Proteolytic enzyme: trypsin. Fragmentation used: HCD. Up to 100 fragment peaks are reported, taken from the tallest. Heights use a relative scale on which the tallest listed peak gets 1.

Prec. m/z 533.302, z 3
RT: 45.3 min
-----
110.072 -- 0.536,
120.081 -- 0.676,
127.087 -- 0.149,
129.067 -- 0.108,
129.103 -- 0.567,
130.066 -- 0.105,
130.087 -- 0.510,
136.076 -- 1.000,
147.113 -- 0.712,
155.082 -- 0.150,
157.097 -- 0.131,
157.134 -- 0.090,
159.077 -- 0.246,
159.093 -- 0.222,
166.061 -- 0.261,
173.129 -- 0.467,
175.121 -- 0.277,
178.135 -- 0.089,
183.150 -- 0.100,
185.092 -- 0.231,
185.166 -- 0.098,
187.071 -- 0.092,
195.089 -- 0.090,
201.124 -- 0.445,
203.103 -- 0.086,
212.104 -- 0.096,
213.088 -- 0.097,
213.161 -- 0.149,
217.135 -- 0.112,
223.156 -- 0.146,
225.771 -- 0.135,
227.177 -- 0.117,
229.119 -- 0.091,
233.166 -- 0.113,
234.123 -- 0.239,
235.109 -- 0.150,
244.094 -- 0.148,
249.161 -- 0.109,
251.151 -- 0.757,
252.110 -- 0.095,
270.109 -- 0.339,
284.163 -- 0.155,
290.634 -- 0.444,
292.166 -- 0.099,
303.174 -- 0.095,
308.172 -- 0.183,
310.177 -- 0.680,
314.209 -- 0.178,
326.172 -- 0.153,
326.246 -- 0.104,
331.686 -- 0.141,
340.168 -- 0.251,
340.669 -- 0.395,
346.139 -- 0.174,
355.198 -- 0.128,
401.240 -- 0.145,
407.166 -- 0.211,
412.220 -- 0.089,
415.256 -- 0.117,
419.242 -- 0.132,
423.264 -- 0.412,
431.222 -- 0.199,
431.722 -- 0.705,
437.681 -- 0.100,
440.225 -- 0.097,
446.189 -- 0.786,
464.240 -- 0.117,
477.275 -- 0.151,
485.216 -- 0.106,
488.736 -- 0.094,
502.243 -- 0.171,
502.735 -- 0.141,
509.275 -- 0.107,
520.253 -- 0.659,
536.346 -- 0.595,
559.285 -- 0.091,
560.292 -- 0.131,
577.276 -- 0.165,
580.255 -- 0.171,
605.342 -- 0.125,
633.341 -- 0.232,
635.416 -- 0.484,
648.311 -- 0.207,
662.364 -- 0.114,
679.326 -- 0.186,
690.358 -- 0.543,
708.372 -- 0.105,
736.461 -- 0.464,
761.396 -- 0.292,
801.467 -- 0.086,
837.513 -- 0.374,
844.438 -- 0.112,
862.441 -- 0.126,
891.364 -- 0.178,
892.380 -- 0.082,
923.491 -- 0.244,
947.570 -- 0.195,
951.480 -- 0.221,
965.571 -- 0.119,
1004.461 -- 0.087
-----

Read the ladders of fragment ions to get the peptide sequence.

The precursor m/z of 533.302 at charge 3+ translates to a neutral mass of 1596.884 Da.

The y series is read from the C-terminus and starts from water plus a proton (19.018):
y1 147.113: +128.095 = K
y2 310.177: +163.064 = Y
y3 423.264: +113.087 = L/I
y4 536.346: +113.082 = L/I
y5 635.416: +99.070 = V
y6 736.461: +101.045 = T
y7 837.513: +101.052 = T
y? 965.571: +128.058 = a gap that may be Q, or A + G (this step gives no order)
Subtract the last y ion from the whole peptide (MH+): 632.32 = a gap (residues unknown)

b series, reading in from the N-terminus, initial value a proton (1.007):
b2 251.151: +250.144 = a gap that may be H + L/I (this step gives no order)
b3 308.172: +57.021 = G
b5 520.253: +212.081 = a gap that may be D + P (this step gives no order)
b6 633.341: +113.088 = L/I
b7 690.358: +57.017 = G
b8 761.396: +71.038 = A
b9 862.441: +101.045 = T

Combined: [gap 250.144]G[gap 212.081]LGATTVLLYK. These steps give only the mass of each gap. Each L may be isoleucine.

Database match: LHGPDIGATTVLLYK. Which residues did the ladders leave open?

LH accounts for the 250.144 gap (calc. 250.143).
PD accounts for the 212.081 gap (calc. 212.080).
The peptide's calculated mass is 1596.888 Da.

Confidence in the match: 99%
Fragment matches:
- 110.072: Imm-H
- 127.087: GP-CO internal
- 129.067: GA internal
- 129.103: y1-H2O
- 130.087: y1-NH3
- 136.076: Imm-Y
- 147.113: y1
- 155.082: GP internal
- 173.129: TV-CO internal
- 185.092: PD-CO internal
- 185.166: VL-CO internal
- 195.089: HG internal
- 201.124: TV internal
- 203.103: TT internal
- 213.088: PD internal
- 213.161: VL internal
- 223.156: a2
- 227.177: LL internal
- 229.119: DI internal
- 251.151: b2
- 270.109: GPD internal
- 292.166: y2-H2O
- 308.172: b3
- 310.177: y2
- 314.209: TVL internal
- 326.172: PDI internal
- 326.246: VLL internal
- 407.166: HGPD internal
- 415.256: TTVL internal
- 423.264: y3
- 431.722: b9++
- 502.243: b5-H2O
- 520.253: b5
- 536.346: y4
- 605.342: a6
- 633.341: b6
- 635.416: y5
- 662.364: a7
- 690.358: b7
- 736.461: y6
- 761.396: b8
- 837.513: y7
- 844.438: b9-H2O
- 862.441: b9
- 965.571: y9